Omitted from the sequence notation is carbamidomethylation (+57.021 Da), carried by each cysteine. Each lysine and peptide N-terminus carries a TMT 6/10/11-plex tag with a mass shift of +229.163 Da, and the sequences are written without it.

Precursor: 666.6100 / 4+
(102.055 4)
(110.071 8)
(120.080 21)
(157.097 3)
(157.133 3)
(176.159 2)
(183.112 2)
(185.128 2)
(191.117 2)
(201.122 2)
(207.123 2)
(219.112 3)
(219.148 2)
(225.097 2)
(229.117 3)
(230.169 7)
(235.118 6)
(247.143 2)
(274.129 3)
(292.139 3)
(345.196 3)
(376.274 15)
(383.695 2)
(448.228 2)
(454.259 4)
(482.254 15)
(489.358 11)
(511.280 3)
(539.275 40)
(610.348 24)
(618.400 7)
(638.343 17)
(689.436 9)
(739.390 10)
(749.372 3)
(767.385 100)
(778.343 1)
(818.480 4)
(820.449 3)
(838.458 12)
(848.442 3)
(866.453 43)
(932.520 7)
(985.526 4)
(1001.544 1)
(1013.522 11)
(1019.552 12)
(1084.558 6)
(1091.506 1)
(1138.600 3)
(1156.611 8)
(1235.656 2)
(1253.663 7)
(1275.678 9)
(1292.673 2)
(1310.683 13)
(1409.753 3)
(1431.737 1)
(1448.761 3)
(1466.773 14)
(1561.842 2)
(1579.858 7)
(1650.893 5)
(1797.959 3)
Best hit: DHGVEVFAIGVGPHSNEAQ[Deamidated]LK
Probability correct: 0.99
PTMs: deamidation on Q19
Elemental formula: C113[13C]8H189N29[15N]2O36
Calculated monoisotopic mass: 2662.4121 Da
Error: -0.4 ppm
Intensity explained: 95%
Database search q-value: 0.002
Residues whose order the peaks leave open: none
Identified fragments: b5 at 767.385; b6 at 866.453; b3 at 539.275; a4 at 610.348; immonium F at 120.080; b4 at 638.343; y1 at 376.274; b2 at 482.254; y12 at 1466.773; y10 at 1310.683; a6 at 838.458; y7 at 1019.552; b7 at 1013.522; y2 at 489.358; a5 at 739.390; y4 at 689.436; immonium H at 110.071; y8 at 1156.611; y9 at 1253.663; y13 at 1579.858; y6 at 932.520; cleaved tag at 230.169; y3 at 618.400; b8 at 1084.558; int PH at 235.118; y14 at 1650.893; a2 at 454.259; a7 at 985.526; y5 at 818.480; immonium E at 102.055; b1 at 345.196; a3 at 511.280; int GPH at 292.139; int FA at 219.112; y8-H2O at 1138.600; y12-H2O at 1448.761; y11 at 1409.753; y15 at 1797.959; b6-H2O at 848.442; int AI-CO at 157.133; int VE at 229.117; b5-H2O at 749.372; int GV at 157.097; int VE-CO at 201.122; int VF at 247.143; y10-H2O at 1292.673; int FA-CO at 191.117; int PH-CO at 207.123; int HS at 225.097; int AI at 185.128; y9-H2O at 1235.656; int VF-CO at 219.148; y13-H2O at 1561.842; y7-H2O at 1001.544

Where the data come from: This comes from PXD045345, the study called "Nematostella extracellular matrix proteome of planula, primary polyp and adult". This one is from Nematostella vectensis. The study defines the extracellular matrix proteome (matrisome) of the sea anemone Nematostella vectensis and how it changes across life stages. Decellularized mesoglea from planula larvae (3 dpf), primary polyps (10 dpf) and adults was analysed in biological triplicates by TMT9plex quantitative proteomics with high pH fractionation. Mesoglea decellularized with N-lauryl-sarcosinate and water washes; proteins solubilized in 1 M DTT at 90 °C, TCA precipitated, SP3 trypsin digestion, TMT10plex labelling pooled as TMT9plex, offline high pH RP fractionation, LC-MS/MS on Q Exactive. Proteins were proteolysed with trypsin. Spectra from Q Exactive.